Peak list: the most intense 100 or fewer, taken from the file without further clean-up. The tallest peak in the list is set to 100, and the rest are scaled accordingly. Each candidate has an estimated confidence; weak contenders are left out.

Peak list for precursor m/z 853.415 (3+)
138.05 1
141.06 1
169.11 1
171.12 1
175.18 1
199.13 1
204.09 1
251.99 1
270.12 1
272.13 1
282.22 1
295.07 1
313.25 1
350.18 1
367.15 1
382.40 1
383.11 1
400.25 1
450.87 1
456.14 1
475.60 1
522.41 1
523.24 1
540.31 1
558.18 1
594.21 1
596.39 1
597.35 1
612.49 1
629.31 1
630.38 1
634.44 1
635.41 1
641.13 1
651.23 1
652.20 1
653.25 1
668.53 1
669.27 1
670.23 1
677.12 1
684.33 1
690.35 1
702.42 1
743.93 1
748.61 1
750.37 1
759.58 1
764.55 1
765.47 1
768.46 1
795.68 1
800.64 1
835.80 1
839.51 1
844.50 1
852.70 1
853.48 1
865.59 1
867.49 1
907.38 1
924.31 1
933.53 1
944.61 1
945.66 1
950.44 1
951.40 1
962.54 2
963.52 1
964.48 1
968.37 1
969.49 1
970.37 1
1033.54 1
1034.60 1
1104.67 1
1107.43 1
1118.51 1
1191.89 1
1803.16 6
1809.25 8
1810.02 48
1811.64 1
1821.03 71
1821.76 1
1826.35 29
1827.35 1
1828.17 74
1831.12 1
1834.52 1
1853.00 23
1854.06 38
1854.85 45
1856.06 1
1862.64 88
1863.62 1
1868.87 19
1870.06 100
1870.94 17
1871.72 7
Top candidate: NHDSSQPTTPSQSSAAPTPAPNLPR - tentative, 60% / something else - tentative, 40%
Neutral mass: 2557.223 Da
Peak labels:
962.54,y9+
963.52,y9+ 13C

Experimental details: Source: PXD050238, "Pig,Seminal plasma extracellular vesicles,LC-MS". Material from Sus scrofa domesticus was analysed. Conditions of this sample: strain: Yorkshire; material: seminal plasma extracellular vesicles; extract: ultracentrifugation-isolated vesicles, urea lysis, FASP trypsin digest. Proteins were cut into peptides with trypsin. Peptides were fragmented with HCD and the spectra were recorded on Orbitrap Fusion. Low-resolution MS/MS; allow 0.5 m/z on fragment masses.